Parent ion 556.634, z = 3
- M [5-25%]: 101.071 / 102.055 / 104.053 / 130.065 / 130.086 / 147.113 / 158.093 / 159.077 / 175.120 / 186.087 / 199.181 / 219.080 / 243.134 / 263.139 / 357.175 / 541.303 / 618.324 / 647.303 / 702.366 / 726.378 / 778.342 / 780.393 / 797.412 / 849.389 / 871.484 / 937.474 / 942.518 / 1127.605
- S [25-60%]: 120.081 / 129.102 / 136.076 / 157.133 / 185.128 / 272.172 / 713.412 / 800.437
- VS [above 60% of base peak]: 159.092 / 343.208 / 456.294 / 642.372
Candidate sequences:
#1 ALENLGQAASAWLAPR (confidence 99%)
Modifications: none
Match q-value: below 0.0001
Residues the ladder does not order: A1-L2, E3-L5, G6-Q7
Peak annotations: Q immonium = 101.071, E immonium = 102.055, a2 = 157.133, y1-NH3 = 158.093, AS internal = 159.077, W immonium = 159.092, y1 = 175.120, b2 = 185.128, GQ internal = 186.087, LE internal = 243.134, y2 = 272.172, y3 = 343.208, LEN internal = 357.175, y4 = 456.294, b5 = 541.303, y5 = 642.372, y6 = 713.412, b7 = 726.378, b8-NH3 = 780.393, b8 = 797.412, y7 = 800.437, y8 = 871.484, b10-H2O = 937.474, y9 = 942.518, y11 = 1127.605

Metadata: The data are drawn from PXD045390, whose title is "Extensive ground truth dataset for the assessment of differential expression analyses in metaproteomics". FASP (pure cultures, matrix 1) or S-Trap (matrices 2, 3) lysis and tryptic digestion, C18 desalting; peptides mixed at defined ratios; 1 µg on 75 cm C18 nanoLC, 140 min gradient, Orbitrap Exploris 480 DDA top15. Proteolysis: trypsin. Instrument: Orbitrap Exploris 480; fragmentation: HCD.